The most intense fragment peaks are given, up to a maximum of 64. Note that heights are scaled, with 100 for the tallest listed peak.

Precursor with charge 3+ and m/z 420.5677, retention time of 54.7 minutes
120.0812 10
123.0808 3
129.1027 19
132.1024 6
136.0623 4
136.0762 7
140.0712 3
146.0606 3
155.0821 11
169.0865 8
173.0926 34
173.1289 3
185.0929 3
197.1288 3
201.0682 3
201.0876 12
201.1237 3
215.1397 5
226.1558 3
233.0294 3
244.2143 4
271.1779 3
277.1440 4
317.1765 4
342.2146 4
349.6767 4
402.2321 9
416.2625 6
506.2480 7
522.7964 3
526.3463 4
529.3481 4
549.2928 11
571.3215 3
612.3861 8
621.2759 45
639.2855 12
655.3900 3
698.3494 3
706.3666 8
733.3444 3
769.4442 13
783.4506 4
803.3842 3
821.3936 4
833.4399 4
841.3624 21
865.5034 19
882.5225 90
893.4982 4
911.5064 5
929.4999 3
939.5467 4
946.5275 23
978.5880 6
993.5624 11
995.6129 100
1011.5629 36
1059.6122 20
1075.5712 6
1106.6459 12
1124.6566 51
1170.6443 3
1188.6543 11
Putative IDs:
#1 AEINRM[Oxidation]IQRL | 75%
#2 AELNRM[Oxidation]IQRL | 20%
The sequence fits with Ile and with Leu.
Identified fragments (best match): y1 at 132.1024, a2 at 173.0926, b2 at 201.0876, y2-NH3 at 271.1779, y3 at 416.2625, y4 at 529.3481, y5-CH4SO at 612.3861, y7-NH3 at 929.4999, y7 at 946.5275, y8-CH4SO at 995.6129, y8 at 1059.6122, y9-CH4SO at 1124.6566, y9-H2O at 1170.6443, y9 at 1188.6543

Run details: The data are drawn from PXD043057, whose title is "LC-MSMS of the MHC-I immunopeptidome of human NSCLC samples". Sample species: Homo sapiens. Enzyme field: none; sample not digested. The data come from orbitrap.